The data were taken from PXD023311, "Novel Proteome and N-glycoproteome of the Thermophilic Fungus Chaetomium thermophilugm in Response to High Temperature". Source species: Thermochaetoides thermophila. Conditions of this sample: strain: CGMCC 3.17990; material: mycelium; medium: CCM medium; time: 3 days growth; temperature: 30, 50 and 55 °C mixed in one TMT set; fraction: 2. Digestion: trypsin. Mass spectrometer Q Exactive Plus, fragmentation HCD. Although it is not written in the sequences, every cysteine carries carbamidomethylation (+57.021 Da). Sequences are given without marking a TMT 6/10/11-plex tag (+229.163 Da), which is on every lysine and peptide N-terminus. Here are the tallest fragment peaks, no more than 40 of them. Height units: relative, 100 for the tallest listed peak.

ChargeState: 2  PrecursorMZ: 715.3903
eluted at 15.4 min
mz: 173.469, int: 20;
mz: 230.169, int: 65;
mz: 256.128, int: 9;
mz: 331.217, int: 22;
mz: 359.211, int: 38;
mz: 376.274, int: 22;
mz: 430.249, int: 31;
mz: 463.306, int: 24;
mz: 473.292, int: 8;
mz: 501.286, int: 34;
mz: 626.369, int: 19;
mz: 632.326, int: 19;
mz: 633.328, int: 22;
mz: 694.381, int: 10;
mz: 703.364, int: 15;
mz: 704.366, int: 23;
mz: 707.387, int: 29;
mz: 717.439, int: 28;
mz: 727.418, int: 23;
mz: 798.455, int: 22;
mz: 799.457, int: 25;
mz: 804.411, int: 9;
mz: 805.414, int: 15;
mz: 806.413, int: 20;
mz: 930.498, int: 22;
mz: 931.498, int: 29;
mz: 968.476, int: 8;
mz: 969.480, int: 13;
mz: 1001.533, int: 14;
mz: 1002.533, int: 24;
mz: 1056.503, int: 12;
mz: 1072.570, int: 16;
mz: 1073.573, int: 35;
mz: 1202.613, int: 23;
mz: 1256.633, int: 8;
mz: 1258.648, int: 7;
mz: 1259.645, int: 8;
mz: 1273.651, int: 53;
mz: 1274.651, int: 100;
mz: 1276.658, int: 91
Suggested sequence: EAAMATYSK [0.99]
PTMs: only the fixed ones | Bonds covered: 8 of 8 | Protein's organism: Chaetomium thermophilum | Measured neutral mass: 1428.766 Da | Order not shown by the fragments: none
Peak identities: 230.169 (tag ion) | 359.211 (b1) | 501.286 (b3) | 430.249 (b2) | 463.306 (y2) | 727.418 (y4) | 798.455 (y5) | 331.217 (a1) | 376.274 (y1) | 632.326 (b4) | 626.369 (y3) | 703.364 (b5) | 804.411 (b6) | 473.292 (a3)